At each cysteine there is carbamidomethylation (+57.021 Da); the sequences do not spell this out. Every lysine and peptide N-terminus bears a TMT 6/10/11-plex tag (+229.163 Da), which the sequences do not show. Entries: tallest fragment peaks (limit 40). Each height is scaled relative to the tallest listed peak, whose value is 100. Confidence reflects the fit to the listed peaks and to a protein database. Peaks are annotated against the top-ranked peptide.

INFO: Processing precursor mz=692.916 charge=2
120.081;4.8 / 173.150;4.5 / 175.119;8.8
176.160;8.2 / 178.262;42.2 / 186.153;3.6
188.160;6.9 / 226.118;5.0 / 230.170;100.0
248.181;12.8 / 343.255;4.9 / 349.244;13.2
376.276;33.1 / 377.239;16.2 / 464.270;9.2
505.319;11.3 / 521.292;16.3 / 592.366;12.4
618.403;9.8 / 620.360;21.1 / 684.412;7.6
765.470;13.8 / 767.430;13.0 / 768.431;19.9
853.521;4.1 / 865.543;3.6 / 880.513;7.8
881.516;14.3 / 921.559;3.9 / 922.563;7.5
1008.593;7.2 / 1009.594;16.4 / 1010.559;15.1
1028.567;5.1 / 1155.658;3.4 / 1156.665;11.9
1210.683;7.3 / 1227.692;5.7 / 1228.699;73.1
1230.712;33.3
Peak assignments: y1 +K (376.276); y2 +E (505.319); y3 +L (618.403); y4 +F (765.470); y6 +GV (921.559); y7 +S (1008.593); b1 +F (377.239); b2 +S (464.270); b3 +G (521.292); b4 +V (620.360); b5 +F (767.430); b6 +L (880.513); a1 (349.244); a4 (592.366); imm F (120.081); whole tag (230.170)
Proposed peptide: FSGVFLEK (0.99)
Modifications: only the fixed ones
Molecular formula: C61[13C]8H107N11[15N]2O16
Theoretical neutral mass: 1383.8168 Da
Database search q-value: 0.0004
Neutral mass: 1383.817 Da
Residues the ladder does not order: none

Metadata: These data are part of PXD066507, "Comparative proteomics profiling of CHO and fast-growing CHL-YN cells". The sample was taken from Cricetulus griseus. Digestion enzyme: trypsin. Tandem mass spectra were obtained on Orbitrap Fusion Lumos by means of HCD fragmentation.